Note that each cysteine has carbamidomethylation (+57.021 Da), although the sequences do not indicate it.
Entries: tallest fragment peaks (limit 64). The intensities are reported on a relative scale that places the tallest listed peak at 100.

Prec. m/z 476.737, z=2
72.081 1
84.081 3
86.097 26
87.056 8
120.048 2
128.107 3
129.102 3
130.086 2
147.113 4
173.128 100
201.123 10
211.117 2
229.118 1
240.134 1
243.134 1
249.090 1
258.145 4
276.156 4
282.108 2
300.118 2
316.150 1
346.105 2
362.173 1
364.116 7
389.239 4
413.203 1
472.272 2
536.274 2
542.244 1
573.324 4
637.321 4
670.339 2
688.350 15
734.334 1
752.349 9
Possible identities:
- SLDTM(+15.99)LEK [0.99]
Molecular formula: C39H69N9O16S; Bonds covered: 6 of 7
Ions assigned:
mz,ion
84.08,Imm-K-17
86.10,Imm-L/I
129.10,y1-18
130.09,y1-17
147.11,y1
173.13,a2
201.12,b2
229.12,internal-LD
243.13,internal-LE
249.09,internal-TM(+15.99)
258.15,y2-18
276.16,y2
316.15,b3
346.11,internal-DTM(+15.99)-18
362.17,internal-TM(+15.99)L
364.12,internal-DTM(+15.99)
389.24,y3
536.27,y4
573.32,y5-64
637.32,y5
688.35,y6-64
734.33,y6-18
752.35,y6

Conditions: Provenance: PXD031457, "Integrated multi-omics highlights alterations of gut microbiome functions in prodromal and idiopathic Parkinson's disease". Peptides were generated by digestion with trypsin. Note that the instrument was Q Exactive HF.